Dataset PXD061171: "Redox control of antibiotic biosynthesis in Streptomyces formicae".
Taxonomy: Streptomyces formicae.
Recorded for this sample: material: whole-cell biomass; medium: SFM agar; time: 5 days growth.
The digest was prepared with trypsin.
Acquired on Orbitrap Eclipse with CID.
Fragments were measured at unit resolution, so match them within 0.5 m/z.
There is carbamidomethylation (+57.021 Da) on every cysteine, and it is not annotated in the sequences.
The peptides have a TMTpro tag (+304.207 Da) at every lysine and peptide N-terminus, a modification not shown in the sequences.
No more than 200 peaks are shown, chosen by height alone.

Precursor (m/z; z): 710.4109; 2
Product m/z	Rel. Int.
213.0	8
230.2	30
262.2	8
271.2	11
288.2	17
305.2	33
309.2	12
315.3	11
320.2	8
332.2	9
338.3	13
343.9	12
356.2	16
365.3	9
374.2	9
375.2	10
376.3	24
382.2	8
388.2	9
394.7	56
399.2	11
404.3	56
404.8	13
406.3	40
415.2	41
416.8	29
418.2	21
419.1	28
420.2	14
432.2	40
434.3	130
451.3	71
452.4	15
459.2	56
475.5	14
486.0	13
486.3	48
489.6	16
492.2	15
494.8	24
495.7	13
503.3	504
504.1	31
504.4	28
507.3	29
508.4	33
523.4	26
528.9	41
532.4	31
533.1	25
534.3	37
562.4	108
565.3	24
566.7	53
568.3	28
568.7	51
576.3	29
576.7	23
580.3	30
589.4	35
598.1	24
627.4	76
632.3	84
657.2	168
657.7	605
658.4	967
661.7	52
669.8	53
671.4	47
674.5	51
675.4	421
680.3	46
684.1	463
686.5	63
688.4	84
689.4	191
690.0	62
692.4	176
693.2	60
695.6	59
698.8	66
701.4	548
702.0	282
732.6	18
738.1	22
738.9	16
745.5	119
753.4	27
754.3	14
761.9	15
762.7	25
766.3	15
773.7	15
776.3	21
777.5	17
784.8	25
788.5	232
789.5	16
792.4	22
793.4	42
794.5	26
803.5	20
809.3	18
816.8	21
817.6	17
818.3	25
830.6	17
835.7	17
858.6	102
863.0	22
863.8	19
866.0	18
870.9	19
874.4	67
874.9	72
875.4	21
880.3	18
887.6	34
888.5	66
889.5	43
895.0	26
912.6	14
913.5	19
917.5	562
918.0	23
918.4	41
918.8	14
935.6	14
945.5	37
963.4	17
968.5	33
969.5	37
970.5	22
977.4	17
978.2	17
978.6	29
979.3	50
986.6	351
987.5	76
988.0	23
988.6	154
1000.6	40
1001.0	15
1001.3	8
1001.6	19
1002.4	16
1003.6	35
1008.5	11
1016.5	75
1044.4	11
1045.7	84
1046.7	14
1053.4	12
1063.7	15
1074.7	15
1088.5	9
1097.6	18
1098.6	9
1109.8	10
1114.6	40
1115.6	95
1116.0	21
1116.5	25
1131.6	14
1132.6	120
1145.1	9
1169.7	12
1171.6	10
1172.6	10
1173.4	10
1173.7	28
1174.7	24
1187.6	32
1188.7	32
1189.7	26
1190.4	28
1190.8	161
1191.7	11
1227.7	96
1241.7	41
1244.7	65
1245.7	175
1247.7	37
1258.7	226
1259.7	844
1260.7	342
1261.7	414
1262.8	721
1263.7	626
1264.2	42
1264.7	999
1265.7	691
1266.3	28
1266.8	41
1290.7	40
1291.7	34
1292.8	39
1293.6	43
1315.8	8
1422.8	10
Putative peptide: EQLLEAGSLR [99%]
PTMs: only the fixed ones | Elemental formula: C55[13C]7H107N15[15N]2O20 | Calculated mass: 1418.8054 Da | Matched intensity: 32% | Bonds covered: 9 of 9 | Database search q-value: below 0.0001 | Stretches of unproven order: none
Fragment annotation: 406.3 a1; 432.2 y4; 434.3 b1; 486.3 y5-NH3; 503.3 y5; 504.1 y5 M+1; 534.3 a2; 562.4 b2; 632.3 y6; 658.4 b3-NH3; 675.4 b3; 701.4 precursor-H2O(2+); 745.5 y7; 788.5 b4; 789.5 b4 M+1; 858.6 y8; 917.5 b5; 968.5 y9-H2O; 969.5 y9-NH3; 986.6 y9; 987.5 y9 M+1; 988.6 b6; 1045.7 b7; 1046.7 b7 M+1; 1114.6 b8-H2O; 1115.6 b8-NH3; 1132.6 b8; 1227.7 b9-H2O; 1245.7 b9